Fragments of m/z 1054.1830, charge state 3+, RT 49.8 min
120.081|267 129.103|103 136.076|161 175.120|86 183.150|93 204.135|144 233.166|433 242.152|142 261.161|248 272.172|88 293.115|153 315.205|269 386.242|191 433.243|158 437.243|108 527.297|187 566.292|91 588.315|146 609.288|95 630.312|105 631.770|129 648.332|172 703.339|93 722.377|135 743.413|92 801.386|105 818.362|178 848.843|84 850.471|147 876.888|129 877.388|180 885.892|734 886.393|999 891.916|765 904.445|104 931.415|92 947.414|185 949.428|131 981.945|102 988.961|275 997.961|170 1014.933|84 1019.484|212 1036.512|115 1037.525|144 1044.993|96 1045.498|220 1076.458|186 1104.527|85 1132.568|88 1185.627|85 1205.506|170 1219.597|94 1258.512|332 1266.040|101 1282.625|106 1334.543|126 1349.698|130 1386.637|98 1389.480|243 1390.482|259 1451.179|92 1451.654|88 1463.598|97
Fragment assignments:
y(2) +GK	204.135
y(4) +TQ	433.243
y(6) +SQ	648.332
y(8) +QQ	904.445
y(9) +D	1019.484
y(10) +L	1132.568
y(11) +S	1219.597
y(15) 2+	801.386
b(2) +FL	261.161
b(9) 2+	566.292
y(1)-H2O	129.103
y(18)-NH3 2+	949.428
a(2)	233.166
immonium F	120.081
immonium Y	136.076
Proposed peptides:
  FLYEVTQIHDQGQGPNNSLDQQSQTQGK (prob. 90%)
PTMs: none
Calculated mass: 3159.4857 Da
Error: +13.1 ppm
Explained intensity: 22%
Neutral mass: 3159.527 Da
Order not shown by the fragments: F1-L2, Y3-H9, D10-Q13, G14-N17, S23-Q24, T25-Q26, G27-K28

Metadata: Digestion of the proteins employed trypsin. MS instrument: Orbitrap Fusion | fragmentation: HCD.